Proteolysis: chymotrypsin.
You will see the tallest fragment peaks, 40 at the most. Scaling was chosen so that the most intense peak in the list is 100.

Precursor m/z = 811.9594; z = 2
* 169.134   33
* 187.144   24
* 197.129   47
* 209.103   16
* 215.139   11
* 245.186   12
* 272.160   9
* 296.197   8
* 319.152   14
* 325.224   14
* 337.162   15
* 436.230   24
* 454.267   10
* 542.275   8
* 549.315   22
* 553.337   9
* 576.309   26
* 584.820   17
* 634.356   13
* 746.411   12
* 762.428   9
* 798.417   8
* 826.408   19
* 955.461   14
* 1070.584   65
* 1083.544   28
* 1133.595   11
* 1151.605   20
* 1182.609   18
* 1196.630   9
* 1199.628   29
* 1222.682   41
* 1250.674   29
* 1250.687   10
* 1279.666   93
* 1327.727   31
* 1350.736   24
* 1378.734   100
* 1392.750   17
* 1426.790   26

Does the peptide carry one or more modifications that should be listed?
Modifications to report: none.

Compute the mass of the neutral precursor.
The neutral mass is 1621.904 Da, from (m/z − 1.00728) × 2.

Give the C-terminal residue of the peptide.
It is leucine or isoleucine (L/I).

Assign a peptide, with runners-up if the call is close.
{"VPVKEPREESVQIL": "99%"}

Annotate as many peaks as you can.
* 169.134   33 a2
* 187.144   24 ?
* 197.129   47 b2
* 209.103   16 ?
* 215.139   11 ?
* 245.186   12 y2
* 272.160   9 ?
* 296.197   8 b3
* 319.152   14 ?
* 325.224   14 PVK internal
* 337.162   15 ?
* 436.230   24 ?
* 454.267   10 PVKE internal
* 542.275   8 ?
* 549.315   22 ?
* 553.337   9 b5
* 576.309   26 b10 2+
* 584.820   17 ?
* 634.356   13 ?
* 746.411   12 b13 2+
* 762.428   9 y13 2+
* 798.417   8 ?
* 826.408   19 ?
* 955.461   14 ?
* 1070.584   65 y9
* 1083.544   28 ?
* 1133.595   11 b10-H2O
* 1151.605   20 b10
* 1182.609   18 y10-NH3
* 1196.630   9 ?
* 1199.628   29 y10
* 1222.682   41 a11
* 1250.674   29 b11
* 1250.687   10 ?
* 1279.666   93 ?
* 1327.727   31 y11
* 1350.736   24 a12
* 1378.734   100 b12
* 1392.750   17 ?
* 1426.790   26 y12